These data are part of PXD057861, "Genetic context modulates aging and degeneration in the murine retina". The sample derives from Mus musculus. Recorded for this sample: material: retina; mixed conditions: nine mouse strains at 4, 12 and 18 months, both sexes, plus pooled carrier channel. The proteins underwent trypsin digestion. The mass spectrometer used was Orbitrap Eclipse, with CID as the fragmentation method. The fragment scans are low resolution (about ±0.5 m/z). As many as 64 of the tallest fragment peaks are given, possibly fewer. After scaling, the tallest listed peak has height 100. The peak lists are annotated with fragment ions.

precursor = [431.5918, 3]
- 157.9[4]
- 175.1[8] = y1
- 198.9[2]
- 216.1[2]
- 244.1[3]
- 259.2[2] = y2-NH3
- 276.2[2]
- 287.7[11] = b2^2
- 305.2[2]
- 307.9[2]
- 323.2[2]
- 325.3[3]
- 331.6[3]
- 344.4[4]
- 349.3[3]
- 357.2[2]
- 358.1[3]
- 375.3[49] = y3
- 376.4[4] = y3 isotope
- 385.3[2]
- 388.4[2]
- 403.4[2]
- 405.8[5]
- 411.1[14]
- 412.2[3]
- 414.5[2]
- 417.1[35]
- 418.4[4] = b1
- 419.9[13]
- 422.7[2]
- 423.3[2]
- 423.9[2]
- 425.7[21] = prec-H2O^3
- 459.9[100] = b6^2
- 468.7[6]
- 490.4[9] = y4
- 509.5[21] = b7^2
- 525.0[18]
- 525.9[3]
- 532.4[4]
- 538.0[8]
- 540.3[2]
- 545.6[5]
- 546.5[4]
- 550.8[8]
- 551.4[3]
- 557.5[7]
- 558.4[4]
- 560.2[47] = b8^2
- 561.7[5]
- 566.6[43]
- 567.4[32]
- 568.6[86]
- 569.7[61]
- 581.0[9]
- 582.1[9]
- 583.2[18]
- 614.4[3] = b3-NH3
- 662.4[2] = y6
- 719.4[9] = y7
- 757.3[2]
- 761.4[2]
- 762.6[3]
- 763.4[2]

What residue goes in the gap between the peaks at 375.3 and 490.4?
For a gap of 115.1, the match is aspartate (D), with residue mass 115.0.

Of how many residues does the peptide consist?
Residues: 9.

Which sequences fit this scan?
[+304.2071]-LRGTADVTR - 99%

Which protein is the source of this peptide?
Solute carrier family 2, facilitated glucose transporter member 1 (Slc2a1, P17809), residues 231 to 239.

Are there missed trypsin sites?
1, C-terminal to R2.

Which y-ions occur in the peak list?
y1, y3, y4, y6 and y7.

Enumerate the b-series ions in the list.
b1, b2, b6, b7 and b8.